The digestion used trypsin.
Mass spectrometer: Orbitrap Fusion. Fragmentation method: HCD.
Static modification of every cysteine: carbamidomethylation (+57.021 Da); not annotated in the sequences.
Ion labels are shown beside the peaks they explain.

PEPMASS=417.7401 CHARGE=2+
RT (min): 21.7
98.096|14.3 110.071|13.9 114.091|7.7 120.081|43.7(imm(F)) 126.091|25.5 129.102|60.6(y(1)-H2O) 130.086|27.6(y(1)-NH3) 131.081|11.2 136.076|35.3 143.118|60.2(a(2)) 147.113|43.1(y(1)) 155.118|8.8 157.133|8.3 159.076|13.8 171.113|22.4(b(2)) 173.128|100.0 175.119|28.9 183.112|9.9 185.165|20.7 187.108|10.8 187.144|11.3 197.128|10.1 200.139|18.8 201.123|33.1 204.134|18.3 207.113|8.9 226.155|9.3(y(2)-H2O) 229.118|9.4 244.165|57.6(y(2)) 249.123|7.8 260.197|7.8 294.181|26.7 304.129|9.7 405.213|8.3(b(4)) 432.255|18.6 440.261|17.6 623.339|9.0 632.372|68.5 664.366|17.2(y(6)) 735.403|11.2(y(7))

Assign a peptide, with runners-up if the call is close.
VASFSVPK
Posterior probability: 95%

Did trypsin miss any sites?
None present.

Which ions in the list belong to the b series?
b2 and b4.

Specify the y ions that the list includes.
y1, y2, y6 and y7.

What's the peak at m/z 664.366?
m/z 664.366 is y(6): the last 6 residues (SFSVPK), charge 1+.